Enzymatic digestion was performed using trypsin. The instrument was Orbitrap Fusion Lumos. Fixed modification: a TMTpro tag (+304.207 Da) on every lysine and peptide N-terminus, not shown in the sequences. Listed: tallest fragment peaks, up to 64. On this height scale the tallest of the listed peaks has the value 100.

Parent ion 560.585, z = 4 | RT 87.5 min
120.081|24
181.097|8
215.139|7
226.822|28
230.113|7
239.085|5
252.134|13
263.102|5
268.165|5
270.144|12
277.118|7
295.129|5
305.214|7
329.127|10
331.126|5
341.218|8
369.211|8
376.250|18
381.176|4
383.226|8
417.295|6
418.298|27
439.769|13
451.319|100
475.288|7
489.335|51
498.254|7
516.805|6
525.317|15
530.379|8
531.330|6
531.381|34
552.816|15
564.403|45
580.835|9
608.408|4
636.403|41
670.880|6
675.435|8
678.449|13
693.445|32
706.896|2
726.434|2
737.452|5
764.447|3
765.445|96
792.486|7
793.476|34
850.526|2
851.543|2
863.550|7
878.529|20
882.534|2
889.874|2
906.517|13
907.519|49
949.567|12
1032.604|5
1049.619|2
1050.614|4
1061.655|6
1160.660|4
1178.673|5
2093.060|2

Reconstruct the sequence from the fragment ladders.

The precursor has m/z 560.585 and charge 4+, which gives a neutral mass of 2238.311 Da.

y fragments, read from the C-terminus, starting with one water and one proton (19.018):
y1 451.319: +432.301 = K(+304.21)
y2 564.403: +113.084 = L/I
y3 693.445: +129.042 = E
y5 863.550: +170.105 = a gap (could be A + V, or G + L/I, in either order)
y7 1061.655: +198.105 = a gap (could be P + T, in either order)
Last y ion to MH+: 1177.66 = a gap of unknown composition

b fragments, read from the N-terminus, starting with one proton (1.007):
b1 376.250: +375.243 = A with the terminal +304.21
b2 489.335: +113.085 = L/I
b3 636.403: +147.068 = F
b4 765.445: +129.042 = E
b5 878.529: +113.084 = L/I
b6 949.567: +71.038 = A
b7 1050.614: +101.047 = T
b8 1178.673: +128.059 = Q

These steps get as far as ALFELATQ(198.105 Da)(170.105 Da)ELK, leaving the gaps open. L is written for L/I.

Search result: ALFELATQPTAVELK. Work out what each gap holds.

PT accounts for the 198.105 gap (calc. 198.100).
AV accounts for the 170.105 gap (calc. 170.106).
Whole peptide: calculated 2238.312 Da, measured 2238.311.

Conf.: 0.99
Fragment ions:
451.319,y(1)
765.445,b(4)
489.335,b(2)
564.403,y(2)
636.403,b(3)
693.445,y(3)
120.081,imm. F
878.529,b(5)
376.250,b(1)
252.134,internal PTA-H2O
949.567,b(6)
270.144,internal PTA
369.211,internal PTAV
675.435,y(3)-H2O
305.214,tag ion
498.254,internal PTAVE
230.113,internal TQ
863.550,y(5)
277.118,internal FE
531.330,y(7) 2+
1061.655,y(7)
1032.604,b(7)-H2O
737.452,a(4)
1178.673,b(8)
1160.660,b(8)-H2O
1050.614,b(7)
608.408,a(3)